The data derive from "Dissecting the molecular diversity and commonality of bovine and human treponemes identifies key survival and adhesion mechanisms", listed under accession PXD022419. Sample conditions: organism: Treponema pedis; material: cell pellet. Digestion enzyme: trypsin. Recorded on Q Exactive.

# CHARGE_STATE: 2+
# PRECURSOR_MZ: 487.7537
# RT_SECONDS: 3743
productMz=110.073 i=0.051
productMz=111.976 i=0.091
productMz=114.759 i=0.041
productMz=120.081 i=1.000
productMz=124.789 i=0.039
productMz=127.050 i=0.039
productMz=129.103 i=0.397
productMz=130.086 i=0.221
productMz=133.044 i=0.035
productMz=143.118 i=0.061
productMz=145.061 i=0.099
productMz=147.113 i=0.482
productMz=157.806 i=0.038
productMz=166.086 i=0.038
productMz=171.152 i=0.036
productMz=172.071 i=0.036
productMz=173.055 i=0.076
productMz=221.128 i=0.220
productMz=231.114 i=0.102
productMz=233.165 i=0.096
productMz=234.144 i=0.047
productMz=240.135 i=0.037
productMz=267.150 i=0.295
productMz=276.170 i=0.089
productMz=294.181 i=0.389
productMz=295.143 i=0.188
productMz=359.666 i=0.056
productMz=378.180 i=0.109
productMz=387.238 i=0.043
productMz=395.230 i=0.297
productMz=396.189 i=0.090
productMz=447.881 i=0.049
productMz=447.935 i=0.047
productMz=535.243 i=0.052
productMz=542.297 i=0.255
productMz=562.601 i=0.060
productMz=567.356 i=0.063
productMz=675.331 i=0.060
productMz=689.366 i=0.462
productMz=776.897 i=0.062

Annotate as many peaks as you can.
147.113 → y1
294.181 → y2
395.230 → y3
542.297 → y4
689.366 → y5
173.055 → b2
129.103 → y1-H2O
130.086 → y1-NH3
276.170 → y2-H2O
145.061 → a2
267.150 → internal-FF-CO
295.143 → internal-FF
378.180 → internal-FFT-H2O
396.189 → internal-FFT
120.081 → immonium F

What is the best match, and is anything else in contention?
DGIFFTFK
Conf.: 0.99
Alternative assignments: nothing close

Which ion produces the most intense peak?
m/z 120.081 = immonium F; the immonium ion of phenylalanine.